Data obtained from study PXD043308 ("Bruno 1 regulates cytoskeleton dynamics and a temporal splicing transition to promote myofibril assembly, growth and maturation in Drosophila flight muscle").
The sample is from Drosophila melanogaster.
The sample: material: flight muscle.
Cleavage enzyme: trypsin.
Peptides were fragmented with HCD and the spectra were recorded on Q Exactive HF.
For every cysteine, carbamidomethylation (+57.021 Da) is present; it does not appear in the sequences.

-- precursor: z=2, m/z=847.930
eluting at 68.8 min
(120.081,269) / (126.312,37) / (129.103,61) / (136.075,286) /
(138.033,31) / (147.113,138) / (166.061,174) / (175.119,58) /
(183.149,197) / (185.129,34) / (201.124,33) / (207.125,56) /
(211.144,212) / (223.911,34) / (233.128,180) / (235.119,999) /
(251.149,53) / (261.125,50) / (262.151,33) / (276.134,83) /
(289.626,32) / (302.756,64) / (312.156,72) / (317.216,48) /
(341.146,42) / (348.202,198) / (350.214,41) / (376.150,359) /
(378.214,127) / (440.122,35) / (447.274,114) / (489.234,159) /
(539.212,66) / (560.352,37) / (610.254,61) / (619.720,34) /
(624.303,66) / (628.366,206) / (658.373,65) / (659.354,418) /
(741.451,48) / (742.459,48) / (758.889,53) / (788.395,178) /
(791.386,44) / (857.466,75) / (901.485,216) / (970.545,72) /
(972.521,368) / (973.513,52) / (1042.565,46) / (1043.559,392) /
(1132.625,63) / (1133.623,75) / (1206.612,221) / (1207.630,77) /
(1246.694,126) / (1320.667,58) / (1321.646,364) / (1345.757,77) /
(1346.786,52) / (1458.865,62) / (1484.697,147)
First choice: unidentified